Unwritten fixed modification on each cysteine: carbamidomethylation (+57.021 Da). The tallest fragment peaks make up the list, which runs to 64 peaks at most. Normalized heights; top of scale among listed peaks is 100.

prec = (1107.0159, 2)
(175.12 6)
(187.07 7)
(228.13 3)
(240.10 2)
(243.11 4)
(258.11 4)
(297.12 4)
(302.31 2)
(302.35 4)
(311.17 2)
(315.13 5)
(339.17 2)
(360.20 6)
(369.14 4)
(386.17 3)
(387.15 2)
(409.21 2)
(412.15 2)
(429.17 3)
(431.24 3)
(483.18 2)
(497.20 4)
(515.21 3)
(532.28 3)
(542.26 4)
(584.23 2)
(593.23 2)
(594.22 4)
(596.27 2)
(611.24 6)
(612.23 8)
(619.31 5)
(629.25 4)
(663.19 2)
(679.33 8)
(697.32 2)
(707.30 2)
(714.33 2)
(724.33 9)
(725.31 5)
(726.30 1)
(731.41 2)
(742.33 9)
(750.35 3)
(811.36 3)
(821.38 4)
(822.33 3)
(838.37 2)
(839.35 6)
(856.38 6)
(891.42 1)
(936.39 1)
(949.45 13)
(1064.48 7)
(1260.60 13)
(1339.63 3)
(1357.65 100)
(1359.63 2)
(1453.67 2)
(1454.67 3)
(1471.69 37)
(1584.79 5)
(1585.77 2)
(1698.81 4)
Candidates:
#1 EAGEQNINPPVDQAMSTAGGAR - 99%
Mods: none | Formula: C89H145N29O35S | Calculated monoisotopic mass: 2212.0179 Da | Error: -0.3 ppm | Explained intensity: 88% | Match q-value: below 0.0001 | Neutral mass: 2212.017 Da | Order taken from the database: E1-G3, P10-V11, G19-A21
Marked peaks: y1 = 175.12; y4 = 360.20; y5 = 431.24; y6 = 532.28; y7 = 619.31; y8 = 750.35; y9 = 821.38; y10 = 949.45; y11 = 1064.48; y13 = 1260.60; y14 = 1357.65; y14^2 = 679.33; y15 = 1471.69; y16 = 1584.79; y17 = 1698.81; b3 = 258.11; b4 = 387.15; b5 = 515.21; b6 = 629.25; b7 = 742.33; b8 = 856.38; y14-H2O = 1339.63; y15-H2O = 1453.67; y15-NH3 = 1454.67; b3-H2O = 240.10; b4-H2O = 369.14; b5-H2O = 497.20; b6-H2O = 611.24; b6-NH3 = 612.23; b7-H2O = 724.33; b7-NH3 = 725.31; b8-H2O = 838.37; b8-NH3 = 839.35; b9-NH3 = 936.39; internal-GE = 187.07; internal-NI = 228.13; internal-QN = 243.11; internal-GEQ-H2O = 297.12; internal-GEQ = 315.13; internal-AGEQ = 386.17; internal-PPVD = 409.21; internal-GEQN = 429.17

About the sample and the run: Species of origin: Giardia duodenalis assemblage B. Trophozoite pellets lysed in 8 M urea, reduced, alkylated, acetone precipitated, trypsin digested; 500 ng injected in triplicate on EASY-nLC 1000 C18 60 min gradient, Q Exactive HF, top-15 data-dependent acquisition. Conditions of this sample: strain: WBC6; material: trophozoites; genotype: wild type (untransfected); medium: modified TYI-S-33. Digest: trypsin. Tandem mass spectra were obtained on Q Exactive HF by means of HCD fragmentation.